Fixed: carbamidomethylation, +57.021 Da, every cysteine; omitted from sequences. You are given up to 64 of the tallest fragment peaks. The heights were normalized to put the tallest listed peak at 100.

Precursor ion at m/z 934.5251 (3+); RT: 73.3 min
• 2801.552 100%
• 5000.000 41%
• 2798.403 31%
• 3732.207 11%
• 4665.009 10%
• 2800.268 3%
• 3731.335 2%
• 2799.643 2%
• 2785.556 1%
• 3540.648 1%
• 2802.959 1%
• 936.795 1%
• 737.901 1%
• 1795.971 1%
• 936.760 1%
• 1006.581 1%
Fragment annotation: y15 1795.971, b9 1006.581, b13^2 737.901, prec 2801.552
Potential peptides:
#1 VRPLNANQIPEELLNDKELNLQIK	possible
Measured neutral mass: 2800.553 Da

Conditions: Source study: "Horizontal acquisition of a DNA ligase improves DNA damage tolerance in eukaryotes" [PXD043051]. Sample organism: Adineta vaga. Experimental condition: material: whole animal soluble protein extract. Protein digestion was performed with trypsin. Run on timsTOF Pro.